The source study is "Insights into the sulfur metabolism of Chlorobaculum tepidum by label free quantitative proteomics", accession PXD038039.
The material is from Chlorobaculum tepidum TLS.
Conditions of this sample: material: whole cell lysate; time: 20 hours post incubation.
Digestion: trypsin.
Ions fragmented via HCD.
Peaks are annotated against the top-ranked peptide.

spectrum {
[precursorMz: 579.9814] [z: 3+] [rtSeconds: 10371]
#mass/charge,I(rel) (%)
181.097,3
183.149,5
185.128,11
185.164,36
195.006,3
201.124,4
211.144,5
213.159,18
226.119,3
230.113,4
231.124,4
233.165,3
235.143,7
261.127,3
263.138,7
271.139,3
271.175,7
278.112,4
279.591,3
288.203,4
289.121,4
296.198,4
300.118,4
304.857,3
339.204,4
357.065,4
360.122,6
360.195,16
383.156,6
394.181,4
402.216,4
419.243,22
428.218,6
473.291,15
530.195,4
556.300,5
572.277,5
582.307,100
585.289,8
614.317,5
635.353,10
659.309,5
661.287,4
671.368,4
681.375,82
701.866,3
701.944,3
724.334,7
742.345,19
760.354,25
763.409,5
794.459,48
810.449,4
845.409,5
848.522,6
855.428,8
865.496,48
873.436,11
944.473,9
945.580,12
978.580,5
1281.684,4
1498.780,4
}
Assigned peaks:
mz,ion
582.31,y4
681.38,y5
865.50,y7
794.46,y6
185.16,a2
760.35,b7
419.24,y3
742.35,b7-H2O
213.16,b2
360.20,b3
873.44,b8
185.13,internal-IA
944.47,b9
585.29,internal-PDSTIA
855.43,b8-H2O
271.18,y2-NH3
263.14,internal-VY
235.14,internal-VY-CO
360.12,internal-M(ox)PD
978.58,y8
572.28,b5
659.31,b6
296.20,b3-CH4SO
300.12,internal-PDS
1281.68,y11
402.22,y3-NH3
288.20,y2
394.18,internal-VYM
261.13,internal-IM(ox)
Proposed sequence: VIM(ox)PDSTIALVYMLR (almost certain, 99%)
Formula: C78H132N18O22S2 | Monoisotopic mass: 1736.9205 Da | Explained intensity: 76% | Measured neutral mass: 1736.922 Da | Stretches of unproven order: V1-I2, L14-R15